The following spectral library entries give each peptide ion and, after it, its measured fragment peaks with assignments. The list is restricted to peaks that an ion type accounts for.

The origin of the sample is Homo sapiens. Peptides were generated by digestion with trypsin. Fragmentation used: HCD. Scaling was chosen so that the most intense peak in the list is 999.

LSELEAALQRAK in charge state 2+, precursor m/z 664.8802
102.0551 197 immonium E
147.1126 71 y1
173.1282 169 a2
183.1124 230 b2-H2O
199.0709 84 internal SE-H2O
201.1231 244 b2
215.1387 128 internal EL-CO
217.0816 172 internal SE
218.1495 66 y2
243.1333 195 internal EL
312.1548 622 b3-H2O
314.1704 74 internal LEA
330.1654 527 b3
374.2516 139 y3
415.2549 71 a4
443.2516 123 b4
459.2077 120 internal SELE
500.3007 211 y9++
502.3091 296 y4
555.8176 77 y10-H2O++
564.8214 221 y10++
572.2917 59 b5
608.3374 335 y11++
615.3940 403 y5
655.8735 71 precursor-H2O++
656.3739 90 precursor-H2O++ M+1
686.4302 605 y6
740.4387 78 y7-NH3
757.4663 999 y7
868.4995 74 y8-H2O
886.5092 951 y8
999.5933 370 y9
1111.6119 63 b10
1128.6357 164 y10
1215.6682 122 y11
Estimated confidence: near certain, 99%

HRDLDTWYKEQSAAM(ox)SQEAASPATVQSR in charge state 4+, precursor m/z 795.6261
379.7126 110 y7++
489.2812 120 y4
590.3259 182 y5
637.3152 201 b5
661.3629 159 y6
720.3424 37 b6-H2O
736.8489 56 b11++
737.3452 56 b11++ M+1
738.3575 133 b6
758.4185 999 y7
815.8934 60 b13++
842.8971 42 b14-NH3++
845.4483 450 y8
851.4067 209 b14++
916.4846 378 y9
924.4366 141 b7
924.9196 137 b15++
987.5223 155 y10
1032.4821 45 b17++
1087.5035 175 b8
1116.5626 120 y11
Estimated confidence: near certain, 99%

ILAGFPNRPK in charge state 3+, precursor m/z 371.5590
120.0817 775 immonium F
129.0664 12 internal AG
129.1025 29 y1-H2O
157.1346 93 internal LA-CO
185.1296 91 internal LA
199.1817 406 a2
212.1041 31 internal PN
227.1770 70 b2
242.1519 121 internal LAG
244.1671 29 y2
271.1527 37 internal NR
276.1359 34 internal AGF
297.6756 11 y5-NH3++
306.1865 113 y5++
368.2065 196 internal PNR
400.2695 31 y3
497.2859 46 y4-NH3
514.3126 160 y4
594.3417 96 y5-NH3
611.3657 999 y5
798.4313 12 y7-NH3
815.4552 121 y7
886.5004 27 y8
Estimated confidence: near certain, 99%

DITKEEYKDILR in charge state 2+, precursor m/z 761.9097
136.0760 277 immonium Y
175.1192 462 y1
201.1237 668 a2
212.1399 101 internal TK-H2O
229.1187 420 b2
230.1503 557 internal TK
288.2032 103 y2
330.1661 134 b3
401.2876 389 y3
516.3151 167 y4
569.2927 99 b5-H2O
587.3037 129 b5
597.3305 412 y9++
644.4108 149 y5
647.8545 999 y10++
704.3963 246 y11++
716.3475 92 b6
752.9061 199 precursor-H2O++
753.4023 244 precursor-NH3++
807.4730 288 y6
936.5169 470 y7
1065.5581 772 y8
1193.6537 215 y9
1294.7098 170 y10
Estimated confidence: very likely, 90%